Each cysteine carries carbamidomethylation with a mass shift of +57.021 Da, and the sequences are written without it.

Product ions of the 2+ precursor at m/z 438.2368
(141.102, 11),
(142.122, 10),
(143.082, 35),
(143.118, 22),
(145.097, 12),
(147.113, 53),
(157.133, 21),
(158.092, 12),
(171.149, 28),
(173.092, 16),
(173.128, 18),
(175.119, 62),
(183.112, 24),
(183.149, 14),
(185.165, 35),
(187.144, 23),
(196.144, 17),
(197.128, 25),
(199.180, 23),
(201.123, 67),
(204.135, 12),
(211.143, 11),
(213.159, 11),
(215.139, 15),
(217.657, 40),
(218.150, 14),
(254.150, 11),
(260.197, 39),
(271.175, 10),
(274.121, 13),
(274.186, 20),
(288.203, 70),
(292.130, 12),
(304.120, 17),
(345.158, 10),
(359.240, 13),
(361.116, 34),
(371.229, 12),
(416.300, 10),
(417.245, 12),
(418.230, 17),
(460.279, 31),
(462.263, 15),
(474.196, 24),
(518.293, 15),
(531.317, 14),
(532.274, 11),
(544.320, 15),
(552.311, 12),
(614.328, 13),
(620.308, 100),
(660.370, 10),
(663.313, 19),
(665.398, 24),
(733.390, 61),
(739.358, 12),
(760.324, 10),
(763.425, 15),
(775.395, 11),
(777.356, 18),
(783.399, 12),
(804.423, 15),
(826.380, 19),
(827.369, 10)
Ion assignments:
ion	m/z
y1+ +K	147.113
y2+ +L	260.197
y4+ +AE	460.279
y5+ +C	620.308
y6+ +L	733.390
y7+ +A	804.423
b2+ +AA	143.082
y3-H2O+	371.229
internal-CAE	361.116
Candidates, best first:
* AALCAELK, very high, 99%
Modified residues: only the fixed ones | Monoisotopic mass: 874.4582 Da | Error: +0.9 ppm | Cleavages seen: 6 of 7 | Neutral mass: 874.459 Da
Probably co-isolated: VNMEDLR/2 at m/z 438.72, with y1+ 175.119, y2+ 288.203, b3+ 345.158, y4+ 532.274, y5+ 663.313, y6+ 777.356

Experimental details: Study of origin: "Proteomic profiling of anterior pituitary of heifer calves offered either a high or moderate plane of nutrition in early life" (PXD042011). organism=Bos taurus. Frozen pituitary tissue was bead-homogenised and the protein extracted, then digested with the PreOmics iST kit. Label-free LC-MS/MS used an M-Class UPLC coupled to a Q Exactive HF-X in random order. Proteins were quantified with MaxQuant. Sample conditions: material: anterior pituitary; treatment: high plane of nutrition; time: 21 weeks of age. Enzyme used for proteolysis: trypsin. Fragment ions were generated by HCD.